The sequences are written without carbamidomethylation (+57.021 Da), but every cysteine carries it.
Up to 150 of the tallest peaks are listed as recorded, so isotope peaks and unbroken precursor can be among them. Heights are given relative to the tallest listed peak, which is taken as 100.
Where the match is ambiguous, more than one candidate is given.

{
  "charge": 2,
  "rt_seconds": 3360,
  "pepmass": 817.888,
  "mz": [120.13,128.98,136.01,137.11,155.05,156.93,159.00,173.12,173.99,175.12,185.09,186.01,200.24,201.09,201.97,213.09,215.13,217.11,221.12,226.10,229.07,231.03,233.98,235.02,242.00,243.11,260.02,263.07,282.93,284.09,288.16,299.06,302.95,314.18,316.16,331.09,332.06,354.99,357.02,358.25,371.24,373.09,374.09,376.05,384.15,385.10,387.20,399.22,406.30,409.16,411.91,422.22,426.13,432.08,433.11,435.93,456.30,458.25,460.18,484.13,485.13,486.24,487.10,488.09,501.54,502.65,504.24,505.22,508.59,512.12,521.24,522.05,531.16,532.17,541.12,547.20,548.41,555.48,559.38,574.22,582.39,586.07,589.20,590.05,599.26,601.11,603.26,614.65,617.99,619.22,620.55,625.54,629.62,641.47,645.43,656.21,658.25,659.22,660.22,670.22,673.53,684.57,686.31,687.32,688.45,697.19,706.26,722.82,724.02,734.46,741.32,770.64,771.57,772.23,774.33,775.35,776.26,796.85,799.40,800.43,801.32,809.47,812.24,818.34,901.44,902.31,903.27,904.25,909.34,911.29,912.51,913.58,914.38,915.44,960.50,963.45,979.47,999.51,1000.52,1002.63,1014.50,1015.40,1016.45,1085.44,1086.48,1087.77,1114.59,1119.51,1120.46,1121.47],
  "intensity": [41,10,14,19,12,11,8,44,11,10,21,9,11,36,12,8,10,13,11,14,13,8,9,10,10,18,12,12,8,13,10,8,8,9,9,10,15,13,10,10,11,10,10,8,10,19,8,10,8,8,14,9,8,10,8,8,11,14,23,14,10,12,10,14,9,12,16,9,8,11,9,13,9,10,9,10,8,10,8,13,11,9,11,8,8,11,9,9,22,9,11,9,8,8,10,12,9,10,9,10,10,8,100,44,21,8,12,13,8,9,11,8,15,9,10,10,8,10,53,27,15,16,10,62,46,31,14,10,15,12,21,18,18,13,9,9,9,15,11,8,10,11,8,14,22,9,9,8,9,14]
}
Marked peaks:
185.09: y1
235.02: a2
263.07: b2
314.18: y2-H2O
460.18: y4
522.05: b5
589.20: y5
686.31: y6
687.32: y6 M+1
799.40: y7
800.43: y7 M+1
912.51: y8
999.51: y9
1000.52: y9 M+1
Candidate: FDGSDNSILPEGAFR(+10) (99%)
Modifications: a heavy SILAC label on R15
Theoretical neutral mass: 1633.7612 Da
Share of listed intensity explained: 18%
Backbone bonds with an ion: 9 of 14
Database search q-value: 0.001
Species: Saccharomyces cerevisiae
Measured neutral mass: 1633.761 Da
Order not fixed by the main ion series: F1-D2, G3-D5, G12-F14

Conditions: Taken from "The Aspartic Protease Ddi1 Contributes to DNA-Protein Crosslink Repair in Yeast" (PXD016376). The origin of the sample is Saccharomyces cerevisiae. Experimental condition: material: chromatin fraction. Digestion protease: trypsin. Run on Orbitrap Fusion, fragmented with HCD. Fragment masses are of low resolution, good to about 0.5 m/z.